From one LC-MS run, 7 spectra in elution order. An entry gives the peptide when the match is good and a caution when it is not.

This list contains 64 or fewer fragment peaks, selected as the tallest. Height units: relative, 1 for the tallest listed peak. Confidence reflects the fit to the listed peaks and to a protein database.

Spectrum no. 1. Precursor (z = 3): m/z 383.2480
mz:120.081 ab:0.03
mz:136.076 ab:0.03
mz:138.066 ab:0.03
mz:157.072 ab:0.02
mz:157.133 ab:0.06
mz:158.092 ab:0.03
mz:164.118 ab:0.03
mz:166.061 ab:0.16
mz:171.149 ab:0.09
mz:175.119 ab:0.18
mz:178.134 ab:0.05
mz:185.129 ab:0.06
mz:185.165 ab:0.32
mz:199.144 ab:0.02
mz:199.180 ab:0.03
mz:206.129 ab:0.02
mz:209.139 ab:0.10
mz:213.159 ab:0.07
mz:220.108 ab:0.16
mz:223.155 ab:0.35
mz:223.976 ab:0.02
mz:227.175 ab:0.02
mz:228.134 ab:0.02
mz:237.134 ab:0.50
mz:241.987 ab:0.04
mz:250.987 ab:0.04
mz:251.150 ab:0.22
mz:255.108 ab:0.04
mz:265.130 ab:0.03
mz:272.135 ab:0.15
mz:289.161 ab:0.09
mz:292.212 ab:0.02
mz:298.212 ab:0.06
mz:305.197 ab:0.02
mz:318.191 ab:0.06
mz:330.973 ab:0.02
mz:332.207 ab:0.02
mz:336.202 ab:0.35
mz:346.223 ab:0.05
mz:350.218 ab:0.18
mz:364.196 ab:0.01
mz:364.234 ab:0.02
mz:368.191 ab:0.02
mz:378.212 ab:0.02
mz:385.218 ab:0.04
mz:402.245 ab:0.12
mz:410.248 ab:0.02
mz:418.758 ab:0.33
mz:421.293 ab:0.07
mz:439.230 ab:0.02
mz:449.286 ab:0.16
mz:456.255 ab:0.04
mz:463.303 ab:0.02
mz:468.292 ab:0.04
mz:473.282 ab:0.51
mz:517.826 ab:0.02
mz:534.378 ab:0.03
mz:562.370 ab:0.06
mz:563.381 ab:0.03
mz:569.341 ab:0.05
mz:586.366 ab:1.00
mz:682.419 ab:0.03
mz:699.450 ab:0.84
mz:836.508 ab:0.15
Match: IVVHIIAINR, probability 99%
Measured neutral mass: 1146.722 Da
Labelled peaks:
- 175.12: y1
- 289.16: y2
- 402.25: y3
- 473.28: y4
- 586.37: y5
- 699.45: y6
- 836.51: y7
- 418.76: y7(2+)
- 468.29: y8(2+)
- 517.83: y9(2+)
- 213.16: b2
- 449.29: b4
- 562.37: b5
- 158.09: y1-NH3
- 272.14: y2-NH3
- 385.22: y3-NH3
- 456.26: y4-NH3
- 569.34: y5-NH3
- 682.42: y6-NH3
- 410.25: y7-NH3(2+)
- 185.17: a2
- 421.29: a4
- 534.38: a5
- 157.13: internal IA-CO
- 171.15: internal VV-CO
- 185.13: internal IA
- 199.14: internal VV
- 199.18: internal II-CO
- 209.14: internal VH-CO
- 223.16: internal HI-CO
- 227.18: internal II
- 228.13: internal IN
- 237.13: internal VH
- 251.15: internal HI
- 298.21: internal IIA
- 336.20: internal VVH
- 350.22: internal VHI
- 364.23: internal HII
- 463.30: internal VHII
- 563.38: b5 iso1

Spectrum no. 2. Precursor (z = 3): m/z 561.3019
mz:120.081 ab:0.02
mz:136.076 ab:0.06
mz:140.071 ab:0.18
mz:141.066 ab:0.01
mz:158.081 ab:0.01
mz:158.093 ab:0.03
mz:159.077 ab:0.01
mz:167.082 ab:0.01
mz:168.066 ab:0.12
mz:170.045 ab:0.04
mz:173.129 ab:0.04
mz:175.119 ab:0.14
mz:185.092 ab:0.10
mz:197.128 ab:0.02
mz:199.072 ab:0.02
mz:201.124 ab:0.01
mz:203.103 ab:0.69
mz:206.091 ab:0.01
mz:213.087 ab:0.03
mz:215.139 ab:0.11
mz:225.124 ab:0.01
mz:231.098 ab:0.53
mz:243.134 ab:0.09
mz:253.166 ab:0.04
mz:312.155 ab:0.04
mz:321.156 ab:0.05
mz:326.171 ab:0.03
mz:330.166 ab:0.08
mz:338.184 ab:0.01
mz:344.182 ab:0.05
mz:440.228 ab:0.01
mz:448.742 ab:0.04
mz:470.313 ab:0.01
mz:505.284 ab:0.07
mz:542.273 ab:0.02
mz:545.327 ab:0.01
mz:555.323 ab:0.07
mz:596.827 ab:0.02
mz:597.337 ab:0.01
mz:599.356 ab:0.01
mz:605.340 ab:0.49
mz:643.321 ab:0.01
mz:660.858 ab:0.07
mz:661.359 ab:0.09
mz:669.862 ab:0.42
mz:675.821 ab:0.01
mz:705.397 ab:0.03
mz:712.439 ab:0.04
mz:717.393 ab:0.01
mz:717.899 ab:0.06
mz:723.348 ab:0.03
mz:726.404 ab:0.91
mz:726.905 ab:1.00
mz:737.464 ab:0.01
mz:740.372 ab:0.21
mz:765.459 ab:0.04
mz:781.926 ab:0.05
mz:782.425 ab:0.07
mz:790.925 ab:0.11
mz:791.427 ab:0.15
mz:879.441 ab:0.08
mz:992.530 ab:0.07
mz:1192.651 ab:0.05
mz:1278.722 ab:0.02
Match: TELESLIRPTGFYR, probability 99%
Measured neutral mass: 1680.884 Da
Labelled peaks:
- 175.12: y1
- 338.18: y2
- 542.27: y4
- 643.32: y5
- 740.37: y6
- 448.74: y7(2+)
- 505.28: y8(2+)
- 605.34: y10(2+)
- 669.86: y11(2+)
- 726.40: y12(2+)
- 790.93: y13(2+)
- 231.10: b2
- 344.18: b3
- 158.09: y1-NH3
- 321.16: y2-NH3
- 723.35: y6-NH3
- 879.44: y7-NH3
- 440.23: y7-NH3(2+)
- 992.53: y8-NH3
- 1192.65: y10-NH3
- 596.83: y10-NH3(2+)
- 660.86: y11-H2O(2+)
- 717.39: y12-H2O(2+)
- 781.93: y13-H2O(2+)
- 213.09: b2-H2O
- 326.17: b3-H2O
- 203.10: a2
- 141.07: internal TG-H2O
- 159.08: internal TG
- 173.13: internal SL-CO
- 201.12: internal SL
- 215.14: internal EL-CO
- 225.12: internal EL-H2O
- 243.13: internal EL
- 312.16: internal LES-H2O
- 330.17: internal LES
- 470.31: internal SLIR
- 120.08: immonium F
- 136.08: immonium Y
- 597.34: y10-NH3(2+) iso1
- 661.36: y11-H2O(2+) iso1
- 726.91: y12(2+) iso1
- 782.43: y13-H2O(2+) iso1
- 791.43: y13(2+) iso1

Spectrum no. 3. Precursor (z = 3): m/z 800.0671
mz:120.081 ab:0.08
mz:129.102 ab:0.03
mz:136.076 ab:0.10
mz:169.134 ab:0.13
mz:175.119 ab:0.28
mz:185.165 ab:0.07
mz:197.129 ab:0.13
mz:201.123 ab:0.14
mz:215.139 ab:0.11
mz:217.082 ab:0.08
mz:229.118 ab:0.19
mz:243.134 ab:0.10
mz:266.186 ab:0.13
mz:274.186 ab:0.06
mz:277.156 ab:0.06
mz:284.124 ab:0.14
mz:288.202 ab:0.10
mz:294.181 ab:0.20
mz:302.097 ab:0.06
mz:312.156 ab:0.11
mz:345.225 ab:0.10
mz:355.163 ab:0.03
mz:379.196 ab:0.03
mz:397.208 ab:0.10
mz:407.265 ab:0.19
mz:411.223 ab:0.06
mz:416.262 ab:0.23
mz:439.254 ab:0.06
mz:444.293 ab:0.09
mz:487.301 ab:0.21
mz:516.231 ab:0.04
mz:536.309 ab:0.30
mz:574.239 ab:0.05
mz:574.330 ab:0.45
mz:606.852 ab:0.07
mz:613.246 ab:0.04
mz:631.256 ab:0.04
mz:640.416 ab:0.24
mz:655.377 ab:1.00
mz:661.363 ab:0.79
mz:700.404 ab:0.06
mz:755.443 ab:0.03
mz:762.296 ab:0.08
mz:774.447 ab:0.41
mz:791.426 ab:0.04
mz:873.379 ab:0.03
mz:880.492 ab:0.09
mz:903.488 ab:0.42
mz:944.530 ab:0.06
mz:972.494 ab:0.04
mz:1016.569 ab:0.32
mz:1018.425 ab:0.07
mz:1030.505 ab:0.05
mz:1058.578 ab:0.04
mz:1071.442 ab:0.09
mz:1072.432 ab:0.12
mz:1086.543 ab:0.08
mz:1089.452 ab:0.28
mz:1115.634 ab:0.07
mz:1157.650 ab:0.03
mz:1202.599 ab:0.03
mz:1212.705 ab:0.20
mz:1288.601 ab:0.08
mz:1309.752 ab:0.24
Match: DTLGEDMQQAPPVLELSSAAAVR, probability 99%
Measured neutral mass: 2397.179 Da
Labelled peaks:
- 175.12: y1
- 274.19: y2
- 345.23: y3
- 416.26: y4
- 487.30: y5
- 574.33: y6
- 661.36: y7
- 774.45: y8
- 903.49: y9
- 1016.57: y10
- 1115.63: y11
- 1212.71: y12
- 606.85: y12(2+)
- 1309.75: y13
- 655.38: y13(2+)
- 217.08: b2
- 516.23: b5
- 631.26: b6
- 762.30: b7
- 1089.45: b10
- 312.16: b3-H2O
- 613.25: b6-H2O
- 1071.44: b10-H2O
- 1072.43: b10-NH3
- 169.13: internal PV-CO
- 197.13: internal PV
- 201.12: internal LS
- 215.14: internal TL
- 243.13: internal LE
- 294.18: internal PPV
- 302.10: internal GED
- 407.27: internal PPVL
- 439.25: internal PVLE
- 536.31: internal PPVLE
Likely interfering peptide: VEVSLPADLALSNGGGC(cam)DPVGVIR [z=3] - b2 229.12, y2 288.20, y4 444.29, y6 640.42, y7 755.44, y9 972.49, y11 1086.54

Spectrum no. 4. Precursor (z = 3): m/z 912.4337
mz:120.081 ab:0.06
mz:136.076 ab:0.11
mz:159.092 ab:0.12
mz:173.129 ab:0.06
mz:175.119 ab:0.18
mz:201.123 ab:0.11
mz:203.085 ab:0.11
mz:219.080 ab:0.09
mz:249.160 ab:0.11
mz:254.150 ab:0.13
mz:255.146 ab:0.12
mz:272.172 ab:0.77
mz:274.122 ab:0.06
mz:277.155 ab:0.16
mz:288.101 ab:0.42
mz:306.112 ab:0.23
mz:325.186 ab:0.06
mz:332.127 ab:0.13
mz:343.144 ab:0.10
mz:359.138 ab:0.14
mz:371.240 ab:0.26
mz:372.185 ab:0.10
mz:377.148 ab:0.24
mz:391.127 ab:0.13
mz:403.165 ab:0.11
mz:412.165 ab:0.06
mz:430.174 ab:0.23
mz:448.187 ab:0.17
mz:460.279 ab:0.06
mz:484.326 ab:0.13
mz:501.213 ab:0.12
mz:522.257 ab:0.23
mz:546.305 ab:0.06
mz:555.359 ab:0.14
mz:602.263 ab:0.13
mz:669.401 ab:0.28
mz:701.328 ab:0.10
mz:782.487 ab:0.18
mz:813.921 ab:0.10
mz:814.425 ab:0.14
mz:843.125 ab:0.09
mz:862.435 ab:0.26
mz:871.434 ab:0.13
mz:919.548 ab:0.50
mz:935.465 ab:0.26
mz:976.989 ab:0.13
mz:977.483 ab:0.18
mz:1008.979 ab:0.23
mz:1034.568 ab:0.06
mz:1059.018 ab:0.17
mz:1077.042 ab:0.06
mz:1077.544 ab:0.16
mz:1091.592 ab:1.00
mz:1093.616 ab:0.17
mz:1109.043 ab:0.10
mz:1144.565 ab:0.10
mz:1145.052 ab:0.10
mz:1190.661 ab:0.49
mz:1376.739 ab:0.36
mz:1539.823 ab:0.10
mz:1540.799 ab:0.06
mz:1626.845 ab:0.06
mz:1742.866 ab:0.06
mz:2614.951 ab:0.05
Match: SSMAAATVM(ox)GADSYWVGDHLNALVPR, probability 99%
Measured neutral mass: 2734.279 Da
Labelled peaks:
- 175.12: y1
- 272.17: y2
- 371.24: y3
- 484.33: y4
- 555.36: y5
- 669.40: y6
- 782.49: y7
- 919.55: y8
- 460.28: y8(2+)
- 1034.57: y9
- 1091.59: y10
- 546.31: y10(2+)
- 1190.66: y11
- 1376.74: y12
- 1539.82: y13
- 1626.85: y14
- 813.92: y14(2+)
- 871.43: y15(2+)
- 935.47: y17(2+)
- 1008.98: y18(2+)
- 1109.04: y20(2+)
- 1144.57: y21(2+)
- 306.11: b3
- 377.15: b4
- 448.19: b5
- 255.15: y2-NH3
- 862.44: y15-H2O(2+)
- 976.99: y18-CH4SO(2+)
- 1077.04: y20-CH4SO(2+)
- 288.10: b3-H2O
- 359.14: b4-H2O
- 430.17: b5-H2O
- 501.21: b6-H2O
- 602.26: b7-H2O
- 701.33: b8-H2O
- 173.13: internal TV-CO
- 201.12: internal TV
- 203.09: internal MA
- 219.08: internal SM
- 274.12: internal MAA
- 391.13: internal M(ox)GAD
- 136.08: immonium Y
- 159.09: immonium W
- 814.43: y14(2+) iso1
- 977.48: y18-CH4SO(2+) iso1
- 1145.05: y21(2+) iso1

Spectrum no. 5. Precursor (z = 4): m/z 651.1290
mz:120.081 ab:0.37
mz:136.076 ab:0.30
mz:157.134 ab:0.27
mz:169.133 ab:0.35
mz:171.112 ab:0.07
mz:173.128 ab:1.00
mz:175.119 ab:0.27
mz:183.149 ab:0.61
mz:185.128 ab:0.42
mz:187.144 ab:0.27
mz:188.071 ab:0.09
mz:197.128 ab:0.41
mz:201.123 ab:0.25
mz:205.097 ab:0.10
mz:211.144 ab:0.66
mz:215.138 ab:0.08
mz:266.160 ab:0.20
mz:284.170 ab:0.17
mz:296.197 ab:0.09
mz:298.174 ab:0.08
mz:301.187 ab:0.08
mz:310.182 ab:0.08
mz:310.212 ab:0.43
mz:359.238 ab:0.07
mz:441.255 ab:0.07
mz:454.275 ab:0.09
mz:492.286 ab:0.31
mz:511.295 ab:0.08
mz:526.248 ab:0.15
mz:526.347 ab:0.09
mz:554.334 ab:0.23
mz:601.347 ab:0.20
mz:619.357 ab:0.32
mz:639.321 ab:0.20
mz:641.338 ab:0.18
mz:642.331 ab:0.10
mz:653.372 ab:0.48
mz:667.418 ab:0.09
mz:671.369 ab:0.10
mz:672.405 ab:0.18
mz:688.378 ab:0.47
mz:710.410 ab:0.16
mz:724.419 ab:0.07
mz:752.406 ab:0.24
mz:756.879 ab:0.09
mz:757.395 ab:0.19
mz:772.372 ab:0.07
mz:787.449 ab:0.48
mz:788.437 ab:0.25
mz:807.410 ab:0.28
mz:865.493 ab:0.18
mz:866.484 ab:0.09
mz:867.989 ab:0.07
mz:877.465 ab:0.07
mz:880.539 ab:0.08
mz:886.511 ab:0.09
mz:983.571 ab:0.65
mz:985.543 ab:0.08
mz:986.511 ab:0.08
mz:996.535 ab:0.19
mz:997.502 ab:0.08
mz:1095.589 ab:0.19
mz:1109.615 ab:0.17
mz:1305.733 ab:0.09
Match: SLPLVMLIGRPEAQIPVVSFAVHK, probability 90%
Measured neutral mass: 2600.487 Da
Labelled peaks:
- 284.17: y2
- 454.28: y4
- 601.35: y5
- 688.38: y6
- 787.45: y7
- 886.51: y8
- 983.57: y9
- 492.29: y9(2+)
- 867.99: y16(2+)
- 201.12: b2
- 298.17: b3
- 266.16: y2-H2O
- 752.41: y14-H2O(2+)
- 173.13: a2
- 296.20: internal PVV
- 310.21: internal PLV
- 441.26: internal PLVM
- 554.33: internal PLVML
- 667.42: internal PLVMLI
- 120.08: immonium F

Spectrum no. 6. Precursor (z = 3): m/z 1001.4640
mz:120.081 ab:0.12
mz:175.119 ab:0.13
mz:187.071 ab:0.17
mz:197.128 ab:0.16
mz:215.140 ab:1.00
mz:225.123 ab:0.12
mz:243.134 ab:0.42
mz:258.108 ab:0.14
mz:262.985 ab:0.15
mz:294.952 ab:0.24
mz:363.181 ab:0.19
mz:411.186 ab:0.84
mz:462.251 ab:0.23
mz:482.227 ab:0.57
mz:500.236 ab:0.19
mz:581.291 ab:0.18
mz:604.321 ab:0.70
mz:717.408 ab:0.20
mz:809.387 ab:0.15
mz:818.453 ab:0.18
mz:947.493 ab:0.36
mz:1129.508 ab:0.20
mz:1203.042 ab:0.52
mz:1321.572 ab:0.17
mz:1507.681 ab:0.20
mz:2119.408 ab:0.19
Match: ELADAVFWALENHDADEEETLAAVMGR, probability 90%
Measured neutral mass: 3001.370 Da
Labelled peaks:
- 175.12: y1
- 363.18: y3
- 462.25: y4
- 604.32: y6
- 717.41: y7
- 818.45: y8
- 947.49: y9
- 243.13: b2
- 500.24: b5
- 225.12: b2-H2O
- 411.19: b4-H2O
- 482.23: b5-H2O
- 581.29: b6-H2O
- 215.14: a2
- 187.07: internal AD
- 258.11: internal ADA
- 120.08: immonium F

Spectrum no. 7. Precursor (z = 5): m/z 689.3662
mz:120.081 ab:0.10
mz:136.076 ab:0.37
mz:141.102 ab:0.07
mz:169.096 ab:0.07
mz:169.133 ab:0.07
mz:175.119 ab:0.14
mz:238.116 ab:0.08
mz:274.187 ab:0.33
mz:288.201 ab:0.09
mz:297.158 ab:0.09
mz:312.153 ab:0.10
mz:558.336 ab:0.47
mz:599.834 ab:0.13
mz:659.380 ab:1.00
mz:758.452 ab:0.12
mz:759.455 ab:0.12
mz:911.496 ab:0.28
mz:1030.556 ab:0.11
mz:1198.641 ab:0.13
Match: LNSLLQGGQPVDVAEAIAYFASPASNAVTGNVIR, probability 60%
Measured neutral mass: 3441.795 Da
Labelled peaks:
- 175.12: y1
- 288.20: y2
- 558.34: y5
- 659.38: y6
- 758.45: y7
- 1030.56: y10
- 1198.64: y12
- 599.83: y12(2+)
- 911.50: b9
- 297.16: b3-H2O
- 141.10: internal PA-CO
- 169.10: internal PA
- 312.15: internal PVD
- 120.08: immonium F
- 136.08: immonium Y

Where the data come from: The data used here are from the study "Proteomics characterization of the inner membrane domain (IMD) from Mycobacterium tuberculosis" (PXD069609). The specimen is from Mycobacterium tuberculosis TBR27. Membrane domains of Mycobacterium tuberculosis were separated by sucrose density gradient into the inner membrane domain (IMD) and the conventional plasma membrane-cell wall fraction (PM-CW). Proteomes were compared in biological triplicates. A separate IP experiment used PyrD-HA to purify IMD vesicles, with wild-type as negative control. Conditions of this sample: material: inner membrane domain fraction; medium: Middlebrook 7H9 with OADC. The digest was prepared with trypsin. Spectrometer: Q Exactive.